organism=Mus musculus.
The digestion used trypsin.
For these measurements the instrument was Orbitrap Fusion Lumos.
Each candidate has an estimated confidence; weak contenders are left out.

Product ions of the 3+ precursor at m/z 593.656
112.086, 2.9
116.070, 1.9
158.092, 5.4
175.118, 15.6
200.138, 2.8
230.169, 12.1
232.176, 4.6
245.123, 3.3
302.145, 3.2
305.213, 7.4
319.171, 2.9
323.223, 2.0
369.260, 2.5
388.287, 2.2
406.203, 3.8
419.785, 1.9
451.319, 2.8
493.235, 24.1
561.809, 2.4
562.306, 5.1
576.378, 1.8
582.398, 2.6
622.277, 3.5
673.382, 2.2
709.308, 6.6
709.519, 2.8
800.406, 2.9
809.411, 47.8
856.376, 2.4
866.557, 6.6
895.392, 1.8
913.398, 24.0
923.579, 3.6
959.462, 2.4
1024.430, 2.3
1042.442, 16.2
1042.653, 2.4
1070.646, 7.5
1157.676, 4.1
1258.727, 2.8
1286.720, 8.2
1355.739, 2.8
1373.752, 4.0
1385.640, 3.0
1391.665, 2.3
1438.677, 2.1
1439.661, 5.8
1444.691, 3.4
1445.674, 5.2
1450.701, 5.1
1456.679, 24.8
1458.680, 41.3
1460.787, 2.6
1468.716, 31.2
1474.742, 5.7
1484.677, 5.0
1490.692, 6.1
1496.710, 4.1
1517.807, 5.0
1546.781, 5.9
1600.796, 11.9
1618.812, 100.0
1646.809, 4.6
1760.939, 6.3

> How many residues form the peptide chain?
The peptide has 11 residues.

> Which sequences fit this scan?
[+304.2071]-K[+304.2071]EGFSESSGSR
Conf.: 0.99

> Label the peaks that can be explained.
112.09 imm R-NH3, 158.09 y(1)-NH3, 175.12 y(1), 245.12 y(2)-NH3, 302.15 y(3)-NH3, 305.21 whole tag, 319.17 y(3), 369.26 b(1)++, 406.20 y(4), 493.24 y(5), 622.28 y(6), 709.31 y(7), 709.52 a(1), 856.38 y(8), 866.56 b(2), 895.39 y(9)-H2O, 913.40 y(9), 923.58 b(3), 1024.43 y(10)-H2O, 1042.44 y(10), 1042.65 a(4), 1070.65 b(4), 1157.68 b(5), 1258.73 a(6), 1286.72 b(6), 1355.74 b(7)-H2O, 1373.75 b(7), 1460.79 b(8), 1517.81 b(9)